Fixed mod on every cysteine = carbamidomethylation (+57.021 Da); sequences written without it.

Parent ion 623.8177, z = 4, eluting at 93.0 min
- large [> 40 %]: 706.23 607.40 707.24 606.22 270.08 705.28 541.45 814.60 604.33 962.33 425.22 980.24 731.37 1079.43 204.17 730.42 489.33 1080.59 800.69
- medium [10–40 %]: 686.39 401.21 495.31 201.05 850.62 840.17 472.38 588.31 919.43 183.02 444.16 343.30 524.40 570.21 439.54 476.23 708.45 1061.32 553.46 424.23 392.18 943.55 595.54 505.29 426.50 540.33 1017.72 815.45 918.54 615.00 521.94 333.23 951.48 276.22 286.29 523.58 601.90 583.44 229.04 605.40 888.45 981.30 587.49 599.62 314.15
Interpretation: MPGDLSEYSVIQTKEPLDREGK (high)
Theoretical neutral mass: 2491.2265 Da | Explained intensity: 30% | Cleavages seen: 14 of 21 | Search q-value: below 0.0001 | Source protein: UTP--glucose-1-phosphate uridylyltransferase (galF, P0AAB7) | Residues: 167-188 | Neutral mass: 2491.242 Da
Marked peaks:
a2 201.05
y2 204.17
b2 229.04
b3 286.29
y3 333.23
b4 401.21
y4 489.33
y13^3 505.29
y5 604.33
y5+i 605.40
b7 730.42
y14^2 800.69
y7 814.60
y7+i 815.45
b15^2 840.17
b16^2 888.45
y8 943.55
b9 980.24
b9+i 981.30
b10 1079.43

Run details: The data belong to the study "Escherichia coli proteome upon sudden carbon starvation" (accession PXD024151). Origin (species): Escherichia coli. Experimental condition: material: cells. Protease: trypsin. Mass spectrometer: LTQ Orbitrap Elite. Fragmentation method: CID. Expect fragment mass errors of up to 0.5 m/z.